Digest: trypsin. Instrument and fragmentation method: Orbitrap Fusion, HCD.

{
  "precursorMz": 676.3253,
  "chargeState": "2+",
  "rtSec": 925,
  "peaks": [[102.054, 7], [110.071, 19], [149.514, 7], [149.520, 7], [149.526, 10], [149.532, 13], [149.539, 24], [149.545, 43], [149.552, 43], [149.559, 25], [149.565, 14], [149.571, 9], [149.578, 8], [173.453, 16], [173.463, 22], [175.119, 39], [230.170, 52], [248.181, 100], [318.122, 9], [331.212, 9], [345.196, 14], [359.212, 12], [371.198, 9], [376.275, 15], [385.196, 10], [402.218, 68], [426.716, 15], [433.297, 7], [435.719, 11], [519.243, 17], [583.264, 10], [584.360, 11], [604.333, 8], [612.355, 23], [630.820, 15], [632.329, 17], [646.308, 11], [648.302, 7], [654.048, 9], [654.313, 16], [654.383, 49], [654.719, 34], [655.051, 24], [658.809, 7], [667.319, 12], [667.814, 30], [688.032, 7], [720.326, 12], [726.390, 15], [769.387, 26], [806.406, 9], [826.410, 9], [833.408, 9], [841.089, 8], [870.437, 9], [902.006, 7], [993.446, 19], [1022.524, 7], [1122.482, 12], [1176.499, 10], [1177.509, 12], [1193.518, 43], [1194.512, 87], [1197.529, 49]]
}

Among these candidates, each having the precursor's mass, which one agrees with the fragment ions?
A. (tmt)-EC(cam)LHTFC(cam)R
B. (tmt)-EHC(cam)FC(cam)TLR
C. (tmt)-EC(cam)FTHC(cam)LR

A.

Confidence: 99%
Assignments:
m/z 175.119: y1
m/z 583.264: y4
m/z 720.326: y5
m/z 833.408: y6
m/z 993.446: y7
m/z 359.212: b1
m/z 519.243: b2
m/z 632.329: b3
m/z 769.387: b4
m/z 385.196: b4^2
m/z 870.437: b5
m/z 435.719: b5^2
m/z 318.122: y2-NH3
m/z 426.716: b5-H2O^2
m/z 604.333: a3
m/z 667.319: prec-H2O^2
m/z 667.814: prec-NH3^2
m/z 102.054: imm(E)
m/z 110.071: imm(H)
m/z 230.170: cleaved tag